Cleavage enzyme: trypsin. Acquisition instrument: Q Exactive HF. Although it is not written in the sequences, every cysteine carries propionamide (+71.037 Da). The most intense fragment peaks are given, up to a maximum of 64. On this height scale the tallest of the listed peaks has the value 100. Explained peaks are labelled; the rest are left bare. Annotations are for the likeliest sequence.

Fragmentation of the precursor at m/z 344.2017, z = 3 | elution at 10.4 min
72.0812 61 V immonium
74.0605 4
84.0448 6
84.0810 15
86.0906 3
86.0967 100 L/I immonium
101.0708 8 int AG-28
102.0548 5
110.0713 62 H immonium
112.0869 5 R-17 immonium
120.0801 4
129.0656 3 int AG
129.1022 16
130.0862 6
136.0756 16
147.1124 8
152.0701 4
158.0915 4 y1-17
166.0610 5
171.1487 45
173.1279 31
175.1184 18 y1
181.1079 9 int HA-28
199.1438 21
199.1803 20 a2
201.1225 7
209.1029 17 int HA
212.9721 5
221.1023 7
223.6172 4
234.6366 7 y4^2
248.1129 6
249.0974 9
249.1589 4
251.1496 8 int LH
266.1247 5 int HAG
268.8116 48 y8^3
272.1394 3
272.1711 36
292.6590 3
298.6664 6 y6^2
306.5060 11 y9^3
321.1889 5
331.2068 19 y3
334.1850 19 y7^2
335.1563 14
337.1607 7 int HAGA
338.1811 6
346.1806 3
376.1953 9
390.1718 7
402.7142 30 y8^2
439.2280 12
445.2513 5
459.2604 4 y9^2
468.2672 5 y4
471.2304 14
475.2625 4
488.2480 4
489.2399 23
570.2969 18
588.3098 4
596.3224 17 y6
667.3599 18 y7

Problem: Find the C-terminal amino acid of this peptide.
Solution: Residue: arginine (R).

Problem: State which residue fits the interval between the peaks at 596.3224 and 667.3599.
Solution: gap=71.0375; residue=alanine (A); residue mass=71.0371

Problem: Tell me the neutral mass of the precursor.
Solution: Take the m/z, subtract 1.00728, multiply what remains by 3, and you get 1029.583 Da.

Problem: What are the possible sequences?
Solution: LLHAGAHGVR (confidence 0.99)